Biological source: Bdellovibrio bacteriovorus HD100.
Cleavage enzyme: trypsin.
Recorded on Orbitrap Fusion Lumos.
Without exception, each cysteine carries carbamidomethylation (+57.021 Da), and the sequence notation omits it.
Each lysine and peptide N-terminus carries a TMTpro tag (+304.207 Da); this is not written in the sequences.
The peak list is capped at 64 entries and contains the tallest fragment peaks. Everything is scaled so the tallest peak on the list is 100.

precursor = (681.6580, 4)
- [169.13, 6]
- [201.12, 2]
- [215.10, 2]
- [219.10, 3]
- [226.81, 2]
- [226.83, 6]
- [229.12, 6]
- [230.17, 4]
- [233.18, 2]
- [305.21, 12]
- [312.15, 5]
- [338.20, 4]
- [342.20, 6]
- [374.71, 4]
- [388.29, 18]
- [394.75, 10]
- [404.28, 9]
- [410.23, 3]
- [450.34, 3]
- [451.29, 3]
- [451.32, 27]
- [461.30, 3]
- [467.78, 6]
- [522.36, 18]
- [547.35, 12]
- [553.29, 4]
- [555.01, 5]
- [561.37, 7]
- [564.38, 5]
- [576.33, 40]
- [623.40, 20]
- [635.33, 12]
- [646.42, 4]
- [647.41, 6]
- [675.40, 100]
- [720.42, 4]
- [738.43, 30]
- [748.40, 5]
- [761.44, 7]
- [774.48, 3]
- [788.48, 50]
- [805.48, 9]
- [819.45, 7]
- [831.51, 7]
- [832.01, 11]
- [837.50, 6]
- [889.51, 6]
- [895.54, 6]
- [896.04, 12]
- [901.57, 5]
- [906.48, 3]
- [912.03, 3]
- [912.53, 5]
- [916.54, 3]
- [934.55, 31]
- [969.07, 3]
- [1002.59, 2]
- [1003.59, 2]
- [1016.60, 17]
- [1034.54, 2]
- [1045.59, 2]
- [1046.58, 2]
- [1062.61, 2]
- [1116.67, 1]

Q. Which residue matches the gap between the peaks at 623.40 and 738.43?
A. The spacing comes out at 115.03. That corresponds to aspartate (D), residue mass 115.03.

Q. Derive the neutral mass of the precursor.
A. 2722.603 Da. Working: subtract the proton mass 1.00728 from the m/z, then multiply by 4.

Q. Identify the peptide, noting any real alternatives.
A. VGDVILDVNKQPVDTAK (almost certain)

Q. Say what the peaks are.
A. 675.40 (b4); 788.48 (b5); 576.33 (b3); 934.55 (y6); 738.43 (y4); 451.32 (y1); 623.40 (y3); 522.36 (y2); 1016.60 (b7); 305.21 (cleaved tag); 547.35 (internal NK); 896.04 (b11++ isotope); 832.01 (b10++ isotope); 404.28 (b1); 761.44 (internal DVNK); 831.51 (b10++); 561.37 (internal KQ); 229.12 (internal LD); 895.54 (b11++); 342.20 (internal ILD); 467.78 (y6++); 837.50 (y5); 912.53 (y11++ isotope); 901.57 (b6); 312.15 (internal PVD); 646.42 (internal VNK); 720.42 (y4-H2O); 916.54 (y6-H2O); 774.48 (internal VNKQ); 461.30 (b2); 912.03 (y11++); 215.10 (internal DV); 1045.59 (y7-NH3); 201.12 (internal LD-CO); 1062.61 (y7)
Probable second peptide in the scan: SQDLASQAEESFVEAE/3 at m/z 681.99, with 219.10 (y2); 635.33 (b3); 819.45 (b5); 906.48 (b6); 1034.54 (b7)